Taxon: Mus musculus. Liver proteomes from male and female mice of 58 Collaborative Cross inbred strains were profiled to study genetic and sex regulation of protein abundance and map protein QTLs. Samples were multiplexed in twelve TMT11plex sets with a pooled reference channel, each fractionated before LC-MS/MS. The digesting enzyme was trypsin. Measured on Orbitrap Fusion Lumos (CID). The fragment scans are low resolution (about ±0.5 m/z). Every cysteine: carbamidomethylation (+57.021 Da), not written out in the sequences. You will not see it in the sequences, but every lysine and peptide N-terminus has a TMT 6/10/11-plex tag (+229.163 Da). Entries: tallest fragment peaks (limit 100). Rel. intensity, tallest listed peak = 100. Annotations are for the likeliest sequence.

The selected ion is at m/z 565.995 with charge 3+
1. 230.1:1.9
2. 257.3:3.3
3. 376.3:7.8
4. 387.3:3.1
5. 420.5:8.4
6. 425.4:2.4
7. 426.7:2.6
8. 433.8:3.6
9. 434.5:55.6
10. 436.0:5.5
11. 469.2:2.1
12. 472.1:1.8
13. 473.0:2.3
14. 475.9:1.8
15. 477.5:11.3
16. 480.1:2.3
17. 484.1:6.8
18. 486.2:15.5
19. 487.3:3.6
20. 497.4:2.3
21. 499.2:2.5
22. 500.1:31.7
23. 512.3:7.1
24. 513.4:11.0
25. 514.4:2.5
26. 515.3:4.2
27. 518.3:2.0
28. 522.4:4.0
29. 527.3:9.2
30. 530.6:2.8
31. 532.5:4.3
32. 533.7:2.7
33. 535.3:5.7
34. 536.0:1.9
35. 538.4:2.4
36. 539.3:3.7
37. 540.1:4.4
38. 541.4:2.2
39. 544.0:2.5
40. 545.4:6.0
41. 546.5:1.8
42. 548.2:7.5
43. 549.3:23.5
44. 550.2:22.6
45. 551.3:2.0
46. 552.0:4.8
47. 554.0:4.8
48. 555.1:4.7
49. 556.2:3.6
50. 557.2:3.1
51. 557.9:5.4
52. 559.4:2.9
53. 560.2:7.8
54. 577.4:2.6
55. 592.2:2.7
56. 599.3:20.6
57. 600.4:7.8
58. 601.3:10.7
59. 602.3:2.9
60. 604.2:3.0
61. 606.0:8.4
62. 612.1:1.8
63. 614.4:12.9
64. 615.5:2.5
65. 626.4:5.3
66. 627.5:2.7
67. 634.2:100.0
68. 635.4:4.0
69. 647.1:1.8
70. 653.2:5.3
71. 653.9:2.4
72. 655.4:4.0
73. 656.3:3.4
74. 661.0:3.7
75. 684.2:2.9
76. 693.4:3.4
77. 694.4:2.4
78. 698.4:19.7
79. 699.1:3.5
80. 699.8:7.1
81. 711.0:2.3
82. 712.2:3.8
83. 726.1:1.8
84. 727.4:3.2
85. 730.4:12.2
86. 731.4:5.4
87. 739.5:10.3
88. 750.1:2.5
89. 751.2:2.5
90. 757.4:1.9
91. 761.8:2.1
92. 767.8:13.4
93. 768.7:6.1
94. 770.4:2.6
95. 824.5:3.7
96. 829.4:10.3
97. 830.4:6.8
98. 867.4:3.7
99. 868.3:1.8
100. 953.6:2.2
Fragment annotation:
387.3	y3 +IVR
486.2	y4 +V
599.3	y5 +I
698.4	y6 +V
829.4	y7 +M
601.3	b3 +LEE
730.4	b4 +E
867.4	b5 +H
434.5	b5^2
500.1	b6^2 +M
549.3	b7^2 +V
606.0	b8^2 +I
487.3	y4+i
600.4	y5+i
602.3	b3+i
731.4	b4+i
830.4	y7+i
868.3	b5+i
Best candidate: LEEEHMVIVIVR [very high]
Modified residues: only the fixed ones; Theoretical neutral mass: 1694.9592 Da; Matched intensity: 35%; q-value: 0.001; Protein: Putative RNA-binding protein 15B (Rbm15b, Q6PHZ5); Precursor neutral mass: 1694.963 Da; Stretches of unproven order: L1-E3, I10-R12